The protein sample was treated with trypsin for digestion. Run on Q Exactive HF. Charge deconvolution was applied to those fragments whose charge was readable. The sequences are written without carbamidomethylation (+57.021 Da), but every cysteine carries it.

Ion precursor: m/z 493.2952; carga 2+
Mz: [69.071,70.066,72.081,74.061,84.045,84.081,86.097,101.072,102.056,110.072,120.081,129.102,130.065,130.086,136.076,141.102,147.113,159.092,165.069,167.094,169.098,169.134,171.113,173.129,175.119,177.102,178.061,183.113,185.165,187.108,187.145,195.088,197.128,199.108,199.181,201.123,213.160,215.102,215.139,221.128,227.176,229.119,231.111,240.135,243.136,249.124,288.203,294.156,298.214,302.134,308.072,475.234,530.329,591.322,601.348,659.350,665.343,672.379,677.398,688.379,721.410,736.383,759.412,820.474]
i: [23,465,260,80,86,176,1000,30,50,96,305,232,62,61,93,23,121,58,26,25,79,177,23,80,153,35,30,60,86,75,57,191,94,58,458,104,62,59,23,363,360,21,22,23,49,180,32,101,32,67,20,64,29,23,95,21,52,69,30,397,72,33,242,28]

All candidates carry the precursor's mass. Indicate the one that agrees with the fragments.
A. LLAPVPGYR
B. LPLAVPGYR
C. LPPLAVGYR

A. Series b and y, matched ions: 6 for A, 2 for B and 1 for C.

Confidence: high, 85%
Interpreted peaks:
70.066	imm. P
72.081	imm. V
86.097	imm. L/I
136.076	imm. Y
141.102	internal AP-CO
169.098	internal AP
169.134	internal PV-CO
175.119	y1
197.128	internal PV
199.181	a2
227.176	b2
298.214	b3
475.234	y4-NH3
591.322	y5
688.379	y6
759.412	y7